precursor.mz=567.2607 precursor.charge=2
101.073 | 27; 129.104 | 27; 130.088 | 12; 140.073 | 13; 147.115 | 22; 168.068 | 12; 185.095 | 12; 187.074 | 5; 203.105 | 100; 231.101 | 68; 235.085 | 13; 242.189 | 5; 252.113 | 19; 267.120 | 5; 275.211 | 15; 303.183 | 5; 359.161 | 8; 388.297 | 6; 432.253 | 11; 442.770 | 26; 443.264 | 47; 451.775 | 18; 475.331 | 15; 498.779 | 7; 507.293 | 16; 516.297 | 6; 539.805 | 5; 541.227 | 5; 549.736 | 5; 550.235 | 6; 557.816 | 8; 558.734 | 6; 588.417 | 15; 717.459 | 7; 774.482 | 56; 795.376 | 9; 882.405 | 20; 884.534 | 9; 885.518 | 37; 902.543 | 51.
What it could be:
1. NHSFTDEQR - 40%
2. none of these - 60%
Interpreted peaks: 235.085 [b2-NH3]; 252.113 [b2]; 303.183 [y2]; 558.734 [precursor-NH3^2]; 795.376 [y6]; 882.405 [y7]

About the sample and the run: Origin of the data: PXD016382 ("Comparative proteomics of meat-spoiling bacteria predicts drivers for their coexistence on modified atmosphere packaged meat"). Protease for the digest: trypsin. Acquisition: HCD on Q Exactive HF-X.